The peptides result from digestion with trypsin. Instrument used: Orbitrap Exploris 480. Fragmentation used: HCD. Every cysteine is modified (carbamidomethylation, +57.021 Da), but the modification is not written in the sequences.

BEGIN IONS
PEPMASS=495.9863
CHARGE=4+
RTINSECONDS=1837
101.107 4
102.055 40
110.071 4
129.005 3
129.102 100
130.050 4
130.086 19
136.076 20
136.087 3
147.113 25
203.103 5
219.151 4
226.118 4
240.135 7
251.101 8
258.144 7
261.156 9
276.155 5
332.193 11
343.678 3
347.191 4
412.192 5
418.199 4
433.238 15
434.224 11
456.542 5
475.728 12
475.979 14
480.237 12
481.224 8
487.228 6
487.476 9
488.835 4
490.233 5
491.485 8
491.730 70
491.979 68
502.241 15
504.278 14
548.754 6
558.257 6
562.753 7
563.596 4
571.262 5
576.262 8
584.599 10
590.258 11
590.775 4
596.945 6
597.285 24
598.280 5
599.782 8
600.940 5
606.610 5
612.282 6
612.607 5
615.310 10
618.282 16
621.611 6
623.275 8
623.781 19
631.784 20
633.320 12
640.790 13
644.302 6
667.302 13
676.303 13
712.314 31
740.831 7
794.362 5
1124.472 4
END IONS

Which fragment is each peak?
147.113 y1 +K | 276.155 y2 +E | 347.191 y3 +A | 434.224 y4 +S | 597.285 y5 +Y | 712.314 y6 +D | 502.241 y8^2 +YK | 623.781 y11^2 +GGE | 584.599 y15^3 | 618.282 y16^3 +T | 571.262 b10^2 | 612.282 b16^3 | 129.102 y1-H2O | 130.086 y1-NH3 | 258.144 y2-H2O | 412.192 y7-NH3^2 | 558.257 y9-NH3^2 | 590.258 b5-NH3 | 481.224 b9-NH3^2 | 562.753 b10-NH3^2 | 101.107 a1 | 491.485 precursor-H2O^4 | 491.730 precursor-NH3^4 | 102.055 imm E | 136.076 imm Y | 491.979 precursor-NH3^4 isotope

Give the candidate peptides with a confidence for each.
KTTM[+15.9949]EKGGEYKDYSAEK
P(correct): 99%
Also possible: -
Looks chimeric with: KEETKEM[+15.9949]ASETAEATANK (4+, m/z 496.74): 261.156 y2 | 332.193 y3 | 433.238 y4 | 504.278 y5 | 633.320 y6